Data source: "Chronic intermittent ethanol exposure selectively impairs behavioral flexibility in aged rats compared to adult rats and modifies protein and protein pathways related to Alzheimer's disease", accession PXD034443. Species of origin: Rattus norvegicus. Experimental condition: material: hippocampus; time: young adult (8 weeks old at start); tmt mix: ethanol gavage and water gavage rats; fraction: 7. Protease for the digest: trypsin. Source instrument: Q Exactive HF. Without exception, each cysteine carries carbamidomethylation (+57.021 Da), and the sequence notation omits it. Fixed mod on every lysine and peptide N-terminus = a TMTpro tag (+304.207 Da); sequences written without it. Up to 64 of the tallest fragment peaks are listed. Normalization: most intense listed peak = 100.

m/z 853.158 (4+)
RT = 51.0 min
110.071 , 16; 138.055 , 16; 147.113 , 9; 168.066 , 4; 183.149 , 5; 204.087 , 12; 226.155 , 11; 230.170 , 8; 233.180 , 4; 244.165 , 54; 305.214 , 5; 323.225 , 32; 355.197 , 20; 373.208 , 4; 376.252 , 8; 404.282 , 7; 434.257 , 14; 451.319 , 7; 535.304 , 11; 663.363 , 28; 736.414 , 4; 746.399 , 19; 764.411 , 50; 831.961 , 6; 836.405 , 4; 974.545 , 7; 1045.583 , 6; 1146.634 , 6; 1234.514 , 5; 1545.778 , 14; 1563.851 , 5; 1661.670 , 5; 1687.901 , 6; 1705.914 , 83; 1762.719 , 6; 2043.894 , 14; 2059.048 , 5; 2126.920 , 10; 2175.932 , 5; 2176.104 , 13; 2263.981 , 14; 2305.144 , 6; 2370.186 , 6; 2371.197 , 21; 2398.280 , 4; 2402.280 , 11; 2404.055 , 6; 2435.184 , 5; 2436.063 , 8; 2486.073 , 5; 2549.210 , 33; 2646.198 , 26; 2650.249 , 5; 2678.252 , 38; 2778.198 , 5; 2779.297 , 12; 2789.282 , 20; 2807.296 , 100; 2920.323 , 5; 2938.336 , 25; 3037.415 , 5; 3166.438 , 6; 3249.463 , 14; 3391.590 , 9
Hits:
1. ETQTPLATHQSEEDEEDEEMVEPK, probability 0.90
Modifications: only the fixed ones
Chemical formula: C130[13C]14H227N31[15N]4O57S
Calculated monoisotopic mass: 3408.6012 Da
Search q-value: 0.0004
Observed mass: 3408.603 Da
Order not fixed by the main ion series: P5-L6, Q10-P23
Fragment annotation:
110.071 , 16 "imm(H)"; 138.055 , 16 "?"; 147.113 , 9 "?"; 168.066 , 4 "?"; 183.149 , 5 "?"; 204.087 , 12 "?"; 226.155 , 11 "?"; 230.170 , 8 "?"; 233.180 , 4 "?"; 244.165 , 54 "?"; 305.214 , 5 "intact tag"; 323.225 , 32 "?"; 355.197 , 20 "?"; 373.208 , 4 "?"; 376.252 , 8 "?"; 404.282 , 7 "?"; 434.257 , 14 "b1"; 451.319 , 7 "y1"; 535.304 , 11 "b2"; 663.363 , 28 "b3"; 736.414 , 4 "a4"; 746.399 , 19 "b4-H2O"; 764.411 , 50 "b4"; 831.961 , 6 "?"; 836.405 , 4 "?"; 974.545 , 7 "b6"; 1045.583 , 6 "b7"; 1146.634 , 6 "b8"; 1234.514 , 5 "?"; 1545.778 , 14 "?"; 1563.851 , 5 "?"; 1661.670 , 5 "?"; 1687.901 , 6 "?"; 1705.914 , 83 "?"; 1762.719 , 6 "?"; 2043.894 , 14 "?"; 2059.048 , 5 "?"; 2126.920 , 10 "y15"; 2175.932 , 5 "?"; 2176.104 , 13 "?"; 2263.981 , 14 "y16"; 2305.144 , 6 "?"; 2370.186 , 6 "?"; 2371.197 , 21 "?"; 2398.280 , 4 "?"; 2402.280 , 11 "?"; 2404.055 , 6 "?"; 2435.184 , 5 "?"; 2436.063 , 8 "y18"; 2486.073 , 5 "b19-NH3"; 2549.210 , 33 "?"; 2646.198 , 26 "y20"; 2650.249 , 5 "?"; 2678.252 , 38 "?"; 2778.198 , 5 "?"; 2779.297 , 12 "?"; 2789.282 , 20 "?"; 2807.296 , 100 "?"; 2920.323 , 5 "?"; 2938.336 , 25 "?"; 3037.415 , 5 "?"; 3166.438 , 6 "?"; 3249.463 , 14 "?"; 3391.590 , 9 "?"